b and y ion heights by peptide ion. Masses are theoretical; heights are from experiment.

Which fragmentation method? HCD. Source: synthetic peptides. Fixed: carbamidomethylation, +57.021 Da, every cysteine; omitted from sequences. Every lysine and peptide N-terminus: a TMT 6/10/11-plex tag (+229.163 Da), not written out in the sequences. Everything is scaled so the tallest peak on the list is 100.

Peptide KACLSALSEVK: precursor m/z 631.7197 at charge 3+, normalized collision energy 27
376.2757 (33) "y_1",
409.7516 (11) "b_3²⁺",
466.2936 (28) "b_4²⁺",
475.3441 (33) "y_2",
509.8096 (39) "b_5²⁺",
545.3282 (67) "b_6²⁺",
601.8702 (100) "b_7²⁺",
604.3867 (17) "y_3",
645.3862 (50) "b_8²⁺",
691.4188 (61) "y_4",
709.9075 (39) "b_9²⁺",
759.4417 (22) "b_10²⁺",
804.5028 (17) "y_5",
875.5400 (11) "y_6",
962.5720 (11) "y_7"

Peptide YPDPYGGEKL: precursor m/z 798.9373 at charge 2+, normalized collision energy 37
393.2336 (86) "b_1",
489.3598 (19) "y_2",
490.2863 (3) "b_2",
496.7843 (9) "y_7²⁺",
554.2978 (1) "y_8²⁺",
602.8242 (3) "y_9²⁺",
605.3132 (100) "b_3",
618.4024 (4) "y_3",
675.4238 (9) "y_4",
732.4453 (24) "y_5",
865.4293 (3) "b_5",
895.5087 (7) "y_6",
922.4508 (1) "b_6",
992.5614 (88) "y_7",
1107.5884 (4) "y_8",
1204.6411 (30) "y_9"

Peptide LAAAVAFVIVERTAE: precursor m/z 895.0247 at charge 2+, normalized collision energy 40
148.0604 (5) "y_1",
219.0975 (2) "y_2",
320.1452 (2) "y_3",
343.2543 (100) "b_1",
414.2914 (82) "b_2",
476.2463 (36) "y_4",
485.3285 (68) "b_3",
532.2928 (2) "y_9²⁺",
556.3656 (69) "b_4",
605.2889 (6) "y_5",
655.4340 (38) "b_5",
704.3574 (7) "y_6",
726.4711 (52) "b_6",
735.4557 (3) "b_12²⁺",
785.9796 (1) "b_13²⁺",
817.4414 (7) "y_7",
873.5396 (27) "b_7",
916.5098 (5) "y_8",
972.6080 (14) "b_8",
1063.5782 (7) "y_9",
1085.6920 (3) "b_9",
1134.6154 (12) "y_10",
1233.6837 (6) "y_11",
1304.7208 (7) "y_12",
1375.7579 (5) "y_13",
1446.7952 (7) "y_14"

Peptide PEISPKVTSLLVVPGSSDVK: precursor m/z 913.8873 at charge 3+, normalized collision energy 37
376.2757 (27) "y_1",
456.2656 (15) "b_2",
459.7583 (16) "y_7²⁺",
475.3441 (41) "y_2",
509.2925 (2) "y_8²⁺",
555.8498 (10) "b_6²⁺",
569.3496 (9) "b_3",
590.3711 (6) "y_3",
605.3840 (11) "b_7²⁺",
655.9078 (13) "b_8²⁺",
656.3817 (12) "b_4",
677.4031 (9) "y_4",
699.4238 (36) "b_9²⁺",
755.9659 (68) "b_10²⁺",
764.4351 (6) "y_5",
812.5079 (100) "b_11²⁺",
821.4566 (13) "y_6",
862.0421 (66) "b_12²⁺",
911.5764 (24) "b_13²⁺",
918.5094 (94) "y_7",
1017.5778 (17) "y_8",
1042.6401 (3) "y_16²⁺",
1086.1562 (2) "y_17²⁺",
1110.6923 (2) "b_6",
1116.6462 (7) "y_9",
1209.7607 (2) "b_7",
1229.7302 (4) "y_10",
1510.9246 (1) "b_10",
1624.0085 (1) "b_11",
1723.0770 (1) "b_12"